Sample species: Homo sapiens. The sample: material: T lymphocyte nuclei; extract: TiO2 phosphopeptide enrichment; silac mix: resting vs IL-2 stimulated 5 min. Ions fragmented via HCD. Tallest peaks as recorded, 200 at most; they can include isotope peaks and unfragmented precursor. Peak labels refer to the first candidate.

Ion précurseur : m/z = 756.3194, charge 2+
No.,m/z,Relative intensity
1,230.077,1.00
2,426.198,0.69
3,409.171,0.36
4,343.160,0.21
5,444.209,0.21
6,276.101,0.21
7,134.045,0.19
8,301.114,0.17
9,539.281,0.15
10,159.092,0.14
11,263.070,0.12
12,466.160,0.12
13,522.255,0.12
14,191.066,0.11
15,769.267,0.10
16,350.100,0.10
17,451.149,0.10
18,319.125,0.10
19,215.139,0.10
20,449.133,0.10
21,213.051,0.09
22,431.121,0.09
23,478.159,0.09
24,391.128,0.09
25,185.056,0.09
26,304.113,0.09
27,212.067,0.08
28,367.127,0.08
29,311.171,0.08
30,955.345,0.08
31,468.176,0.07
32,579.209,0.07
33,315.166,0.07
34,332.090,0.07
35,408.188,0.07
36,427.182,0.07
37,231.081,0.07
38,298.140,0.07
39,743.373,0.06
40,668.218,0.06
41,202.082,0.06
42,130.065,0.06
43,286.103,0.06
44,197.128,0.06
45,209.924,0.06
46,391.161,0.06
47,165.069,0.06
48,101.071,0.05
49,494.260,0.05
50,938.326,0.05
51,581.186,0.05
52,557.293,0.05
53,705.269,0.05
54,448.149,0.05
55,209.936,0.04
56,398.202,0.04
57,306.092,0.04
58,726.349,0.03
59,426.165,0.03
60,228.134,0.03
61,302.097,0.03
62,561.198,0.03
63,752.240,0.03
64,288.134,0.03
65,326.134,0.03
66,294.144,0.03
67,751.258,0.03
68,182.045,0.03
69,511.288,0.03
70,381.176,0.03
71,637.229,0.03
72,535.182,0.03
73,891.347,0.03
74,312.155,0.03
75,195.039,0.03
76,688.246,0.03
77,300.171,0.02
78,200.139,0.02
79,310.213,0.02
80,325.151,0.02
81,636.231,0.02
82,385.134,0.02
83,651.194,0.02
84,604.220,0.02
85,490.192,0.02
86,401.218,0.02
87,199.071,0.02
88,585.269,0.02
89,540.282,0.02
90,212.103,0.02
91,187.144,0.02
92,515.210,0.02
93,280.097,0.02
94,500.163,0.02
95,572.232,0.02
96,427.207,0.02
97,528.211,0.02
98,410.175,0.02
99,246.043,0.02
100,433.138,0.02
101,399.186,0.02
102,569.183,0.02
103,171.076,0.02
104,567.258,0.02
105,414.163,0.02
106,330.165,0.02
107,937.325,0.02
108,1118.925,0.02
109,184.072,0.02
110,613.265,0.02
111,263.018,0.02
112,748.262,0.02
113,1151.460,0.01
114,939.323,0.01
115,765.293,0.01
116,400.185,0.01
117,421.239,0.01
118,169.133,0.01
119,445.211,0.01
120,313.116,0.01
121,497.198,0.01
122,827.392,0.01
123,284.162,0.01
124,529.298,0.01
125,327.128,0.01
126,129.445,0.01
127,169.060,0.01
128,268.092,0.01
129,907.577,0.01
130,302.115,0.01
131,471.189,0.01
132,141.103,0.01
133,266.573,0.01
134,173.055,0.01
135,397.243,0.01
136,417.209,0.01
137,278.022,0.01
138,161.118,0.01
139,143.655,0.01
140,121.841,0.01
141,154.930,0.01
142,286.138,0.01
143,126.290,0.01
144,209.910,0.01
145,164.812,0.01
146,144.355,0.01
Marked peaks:
mz,ion
134.045,y1
191.066,y2
319.125,y3
466.160,y4
581.186,y5
668.218,y6
769.267,y7
955.345,y8
230.077,b2
343.160,b3
444.209,b4
557.293,b5
743.373,b6
173.055,y2-H2O
301.114,y3-H2O
302.097,y3-NH3
448.149,y4-H2O
449.133,y4-NH3
604.220,y6-CH4SO
651.194,y6-NH3
705.269,y7-CH4SO
751.258,y7-H2O
752.240,y7-NH3
891.347,y8-CH4SO
938.326,y8-NH3
1151.460,y10-H2O
212.067,b2-H2O
213.051,b2-NH3
325.151,b3-H2O
326.134,b3-NH3
426.198,b4-H2O
427.182,b4-NH3
539.281,b5-H2O
726.349,b6-NH3
827.392,b7-NH3
202.082,a2
315.166,a3
529.298,a5
187.144,LT-CO internal
197.128,LT-H2O internal
200.139,NL-CO internal
215.139,LT internal
228.134,NL internal
263.070,DM[Oxidation] internal
276.101,M[Oxidation]Q internal
286.103,TSD-H2O internal
288.134,WT internal
300.171,LW internal
304.113,TSD internal
332.090,SDM[Oxidation]-H2O internal
350.100,SDM[Oxidation] internal
391.128,DM[Oxidation]Q internal
401.218,TLW internal
451.149,TSDM[Oxidation] internal
478.159,SDM[Oxidation]Q internal
490.192,WTSD internal
101.071,Q immonium
159.092,W immonium
231.081,b2 13C
302.115,y3-H2O 13C
445.211,b4 13C
540.282,b5-H2O 13C
939.323,y8-NH3 13C
Possible identities:
1) DNLTLWTSDM[Oxidation]QGD, high, 99%
Modifications: oxidation on M10 | Molecular formula: C62H94N16O26S | Mass error: -0.2 ppm | Intensity explained: 69% | Cleavages seen: 11 of 12 | Protein: 14-3-3 protein epsilon (YWHAE, P62258) | Precursor neutral mass: 1510.624 Da | Residues the ladder does not order: D1-N2